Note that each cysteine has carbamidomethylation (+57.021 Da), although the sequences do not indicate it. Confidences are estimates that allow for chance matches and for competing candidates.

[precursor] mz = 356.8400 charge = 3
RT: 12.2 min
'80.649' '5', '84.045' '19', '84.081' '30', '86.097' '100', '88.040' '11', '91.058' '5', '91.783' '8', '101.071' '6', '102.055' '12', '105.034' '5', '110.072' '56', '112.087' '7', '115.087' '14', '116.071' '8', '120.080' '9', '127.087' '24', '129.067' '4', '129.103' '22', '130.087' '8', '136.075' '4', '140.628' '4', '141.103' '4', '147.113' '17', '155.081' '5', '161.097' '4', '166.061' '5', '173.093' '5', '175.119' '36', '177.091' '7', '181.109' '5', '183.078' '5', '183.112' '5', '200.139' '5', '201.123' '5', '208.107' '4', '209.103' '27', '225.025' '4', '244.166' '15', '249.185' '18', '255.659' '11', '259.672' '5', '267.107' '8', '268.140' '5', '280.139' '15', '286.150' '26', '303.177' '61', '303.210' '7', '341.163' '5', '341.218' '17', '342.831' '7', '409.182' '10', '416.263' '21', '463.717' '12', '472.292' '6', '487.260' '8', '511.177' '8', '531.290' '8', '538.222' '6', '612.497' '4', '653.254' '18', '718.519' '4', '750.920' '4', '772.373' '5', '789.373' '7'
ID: AAHEEDLQR (99%)
PTMs: none
Elemental formula: C43H69N15O17
Calculated mass: 1067.4996 Da
Share of listed intensity explained: 60%
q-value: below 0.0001
Organism: Mus musculus
Measured neutral mass: 1067.498 Da
What each peak is: 175.12 (y1); 303.18 (y2); 416.26 (y3); 531.29 (y4); 789.37 (y6); 463.72 (y7++); 280.14 (b3); 409.18 (b4); 538.22 (b5); 653.25 (b6); 286.15 (y2-NH3); 115.09 (a2); 181.11 (internal AH-CO); 209.10 (internal AH); 267.11 (internal HE); 511.18 (internal HEED); 84.05 (immonium E-H2O); 86.10 (immonium L/I); 88.04 (immonium D); 101.07 (immonium Q); 102.06 (immonium E); 110.07 (immonium H); 112.09 (immonium R-NH3)

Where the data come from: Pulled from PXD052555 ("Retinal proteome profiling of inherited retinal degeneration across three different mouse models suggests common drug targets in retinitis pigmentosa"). The sample comes from Mus musculus. Sample details: material: retina; genotype: wild type; health: healthy; time: postnatal day 38; setting: dark rearing to postnatal day 28, then cyclic light rearing for 9 days; sex: male. Proteins were digested with trypsin. Instrument and fragmentation method: Q Exactive, HCD.